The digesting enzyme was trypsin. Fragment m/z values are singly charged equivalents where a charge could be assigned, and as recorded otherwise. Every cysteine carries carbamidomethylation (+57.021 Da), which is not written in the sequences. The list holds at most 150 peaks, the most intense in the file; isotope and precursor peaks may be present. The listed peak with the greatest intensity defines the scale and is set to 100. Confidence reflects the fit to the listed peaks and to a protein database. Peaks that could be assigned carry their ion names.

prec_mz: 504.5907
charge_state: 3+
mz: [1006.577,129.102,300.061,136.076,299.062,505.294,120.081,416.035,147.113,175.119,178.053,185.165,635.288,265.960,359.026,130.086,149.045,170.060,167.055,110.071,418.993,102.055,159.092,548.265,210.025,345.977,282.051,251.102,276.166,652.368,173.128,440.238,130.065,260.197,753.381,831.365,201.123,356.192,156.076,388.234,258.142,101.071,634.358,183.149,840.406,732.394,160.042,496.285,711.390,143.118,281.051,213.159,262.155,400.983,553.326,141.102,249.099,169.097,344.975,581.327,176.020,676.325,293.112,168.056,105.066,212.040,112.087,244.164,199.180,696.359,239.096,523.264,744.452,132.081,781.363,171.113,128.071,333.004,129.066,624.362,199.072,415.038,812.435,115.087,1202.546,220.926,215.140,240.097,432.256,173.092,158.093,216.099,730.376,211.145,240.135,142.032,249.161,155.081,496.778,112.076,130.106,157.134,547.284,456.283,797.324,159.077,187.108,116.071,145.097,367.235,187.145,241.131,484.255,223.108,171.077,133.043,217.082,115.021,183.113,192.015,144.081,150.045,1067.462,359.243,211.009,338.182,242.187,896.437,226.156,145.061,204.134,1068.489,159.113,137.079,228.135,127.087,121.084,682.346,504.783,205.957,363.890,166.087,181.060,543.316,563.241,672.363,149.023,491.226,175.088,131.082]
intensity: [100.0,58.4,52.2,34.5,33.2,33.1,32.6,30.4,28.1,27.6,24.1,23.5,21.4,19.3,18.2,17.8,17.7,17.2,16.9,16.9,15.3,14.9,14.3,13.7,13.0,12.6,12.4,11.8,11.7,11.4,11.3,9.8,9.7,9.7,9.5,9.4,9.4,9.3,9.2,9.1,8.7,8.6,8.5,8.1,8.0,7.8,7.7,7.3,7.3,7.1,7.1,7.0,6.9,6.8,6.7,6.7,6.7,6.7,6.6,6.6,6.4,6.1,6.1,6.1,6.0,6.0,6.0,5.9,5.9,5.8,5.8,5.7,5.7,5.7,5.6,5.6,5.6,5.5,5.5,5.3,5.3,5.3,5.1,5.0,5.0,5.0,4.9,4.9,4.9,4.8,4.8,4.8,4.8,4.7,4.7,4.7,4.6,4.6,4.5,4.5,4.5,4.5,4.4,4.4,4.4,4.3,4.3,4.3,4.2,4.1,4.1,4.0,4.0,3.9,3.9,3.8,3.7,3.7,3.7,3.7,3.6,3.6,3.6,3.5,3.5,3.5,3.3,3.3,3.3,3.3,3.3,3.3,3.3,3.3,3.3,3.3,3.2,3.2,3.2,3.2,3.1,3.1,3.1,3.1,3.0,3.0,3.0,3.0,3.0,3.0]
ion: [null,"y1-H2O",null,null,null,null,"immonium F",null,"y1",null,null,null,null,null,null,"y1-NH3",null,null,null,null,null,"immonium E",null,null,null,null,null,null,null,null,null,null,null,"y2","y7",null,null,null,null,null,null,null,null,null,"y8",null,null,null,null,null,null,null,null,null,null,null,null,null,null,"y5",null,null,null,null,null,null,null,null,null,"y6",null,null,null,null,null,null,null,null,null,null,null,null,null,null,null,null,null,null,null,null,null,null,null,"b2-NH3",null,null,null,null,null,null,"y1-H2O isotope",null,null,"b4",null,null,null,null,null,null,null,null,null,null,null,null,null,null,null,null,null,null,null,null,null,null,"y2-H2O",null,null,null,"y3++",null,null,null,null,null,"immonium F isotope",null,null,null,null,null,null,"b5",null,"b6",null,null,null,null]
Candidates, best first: {"KVEVSESGDSSFIK": "90%"}
Mods: none | Theoretical neutral mass: 1510.7515 Da | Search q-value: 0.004